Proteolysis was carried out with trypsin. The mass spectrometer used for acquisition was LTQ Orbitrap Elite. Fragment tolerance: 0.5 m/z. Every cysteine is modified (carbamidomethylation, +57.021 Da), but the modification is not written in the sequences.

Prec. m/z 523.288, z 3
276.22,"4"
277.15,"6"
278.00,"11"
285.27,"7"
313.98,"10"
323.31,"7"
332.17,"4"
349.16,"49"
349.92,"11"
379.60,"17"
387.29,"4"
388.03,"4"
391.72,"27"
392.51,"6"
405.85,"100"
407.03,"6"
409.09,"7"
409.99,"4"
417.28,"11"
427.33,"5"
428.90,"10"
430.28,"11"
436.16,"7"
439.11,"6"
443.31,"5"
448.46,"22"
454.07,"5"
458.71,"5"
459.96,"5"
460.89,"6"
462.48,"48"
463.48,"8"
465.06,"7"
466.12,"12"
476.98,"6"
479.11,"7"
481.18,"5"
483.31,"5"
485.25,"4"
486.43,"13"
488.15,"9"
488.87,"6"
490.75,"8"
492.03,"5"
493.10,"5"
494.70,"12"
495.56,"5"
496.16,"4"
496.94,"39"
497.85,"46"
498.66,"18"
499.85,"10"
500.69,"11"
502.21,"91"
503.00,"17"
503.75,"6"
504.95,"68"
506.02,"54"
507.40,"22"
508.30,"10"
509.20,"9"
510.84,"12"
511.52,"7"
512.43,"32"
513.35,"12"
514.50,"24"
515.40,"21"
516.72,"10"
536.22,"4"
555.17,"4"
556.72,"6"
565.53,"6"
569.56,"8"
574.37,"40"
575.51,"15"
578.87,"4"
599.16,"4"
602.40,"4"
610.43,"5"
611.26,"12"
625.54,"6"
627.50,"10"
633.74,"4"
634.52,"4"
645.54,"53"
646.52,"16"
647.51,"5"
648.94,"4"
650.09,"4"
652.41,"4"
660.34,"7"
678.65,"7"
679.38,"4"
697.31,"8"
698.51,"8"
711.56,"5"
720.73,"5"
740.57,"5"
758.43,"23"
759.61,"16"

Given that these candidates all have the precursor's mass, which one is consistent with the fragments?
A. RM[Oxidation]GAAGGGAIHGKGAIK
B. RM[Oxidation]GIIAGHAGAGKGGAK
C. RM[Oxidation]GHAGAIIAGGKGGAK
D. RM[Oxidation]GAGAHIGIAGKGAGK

RM[Oxidation]GHAGAIIAGGKGGAK, choice C.

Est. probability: 99%
Annotation: 574.37 -> y7, 645.54 -> y8, 758.43 -> y9, 500.69 -> y12^2+, 697.31 -> b7, 349.16 -> b7^2+, 405.85 -> b8^2+, 462.48 -> b9^2+, 497.85 -> b10^2+, 575.51 -> y7 M+1, 646.52 -> y8 M+1